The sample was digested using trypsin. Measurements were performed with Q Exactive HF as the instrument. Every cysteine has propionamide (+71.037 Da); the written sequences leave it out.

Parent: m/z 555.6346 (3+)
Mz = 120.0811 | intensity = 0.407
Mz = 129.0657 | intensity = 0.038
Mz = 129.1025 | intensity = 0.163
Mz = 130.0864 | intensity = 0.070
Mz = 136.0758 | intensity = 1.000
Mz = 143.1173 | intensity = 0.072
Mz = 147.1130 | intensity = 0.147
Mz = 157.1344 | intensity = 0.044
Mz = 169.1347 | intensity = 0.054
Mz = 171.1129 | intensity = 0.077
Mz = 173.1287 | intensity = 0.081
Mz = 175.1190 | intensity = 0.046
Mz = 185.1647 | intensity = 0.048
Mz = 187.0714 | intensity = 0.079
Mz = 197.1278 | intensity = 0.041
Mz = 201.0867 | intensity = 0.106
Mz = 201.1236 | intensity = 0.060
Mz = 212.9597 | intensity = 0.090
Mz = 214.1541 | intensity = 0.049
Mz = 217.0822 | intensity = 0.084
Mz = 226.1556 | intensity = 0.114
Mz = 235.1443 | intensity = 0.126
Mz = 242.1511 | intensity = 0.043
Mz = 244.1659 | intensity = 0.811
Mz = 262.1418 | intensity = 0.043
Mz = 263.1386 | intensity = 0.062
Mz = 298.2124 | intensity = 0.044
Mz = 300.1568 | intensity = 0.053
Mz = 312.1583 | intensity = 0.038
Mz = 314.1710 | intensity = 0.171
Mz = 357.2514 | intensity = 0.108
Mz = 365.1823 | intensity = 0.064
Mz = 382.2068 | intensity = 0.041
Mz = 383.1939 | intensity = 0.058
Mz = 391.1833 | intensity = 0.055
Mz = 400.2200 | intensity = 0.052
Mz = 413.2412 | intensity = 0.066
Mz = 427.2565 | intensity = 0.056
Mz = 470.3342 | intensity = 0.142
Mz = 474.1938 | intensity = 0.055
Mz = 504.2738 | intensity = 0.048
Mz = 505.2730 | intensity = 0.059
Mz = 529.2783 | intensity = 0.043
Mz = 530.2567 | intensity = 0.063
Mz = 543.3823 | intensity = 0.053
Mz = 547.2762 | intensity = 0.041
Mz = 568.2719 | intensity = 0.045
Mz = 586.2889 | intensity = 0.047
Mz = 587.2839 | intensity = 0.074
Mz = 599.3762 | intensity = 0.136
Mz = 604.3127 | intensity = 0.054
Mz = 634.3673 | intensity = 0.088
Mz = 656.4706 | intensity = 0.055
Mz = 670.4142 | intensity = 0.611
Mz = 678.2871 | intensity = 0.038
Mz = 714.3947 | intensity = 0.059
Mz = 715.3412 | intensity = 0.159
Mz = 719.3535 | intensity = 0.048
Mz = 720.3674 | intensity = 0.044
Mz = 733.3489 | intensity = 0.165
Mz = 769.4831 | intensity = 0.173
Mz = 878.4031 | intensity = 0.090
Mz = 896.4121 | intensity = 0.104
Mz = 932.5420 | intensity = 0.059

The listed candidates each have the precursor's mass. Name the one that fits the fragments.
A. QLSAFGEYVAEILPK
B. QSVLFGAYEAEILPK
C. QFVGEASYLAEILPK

QLSAFGEYVAEILPK (A). Matches (b and y ions) = 13 for A, 6 for B and 6 for C.

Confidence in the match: 0.99
Fragment annotation: {"120.0811": "F immonium", "129.1025": "y1-H2O+", "130.0864": "y1-NH3+", "136.0758": "Y immonium", "143.1173": "internal VA-CO", "147.1130": "y1+", "171.1129": "internal VA", "173.1287": "internal LS-CO", "187.0714": "internal GE", "201.0867": "internal AE", "201.1236": "internal LS", "214.1541": "a2+", "226.1556": "y2-H2O+", "235.1443": "internal YV-CO", "242.1511": "b2+", "244.1659": "y2+", "263.1386": "internal YV", "300.1568": "internal VAE", "312.1583": "b3-NH3+", "314.1710": "internal AEI", "357.2514": "y3+", "382.2068": "b4-H2O+", "383.1939": "b4-NH3+", "400.2200": "b4+", "413.2412": "internal VAEI", "427.2565": "internal AEIL", "470.3342": "y4+", "529.2783": "b5-H2O+", "530.2567": "b5-NH3+", "587.2839": "b6-NH3+", "599.3762": "y5+", "604.3127": "b6+", "670.4142": "y6+", "715.3412": "b7-H2O+", "733.3489": "b7+", "769.4831": "y7+", "878.4031": "b8-H2O+", "896.4121": "b8+", "932.5420": "y8+"}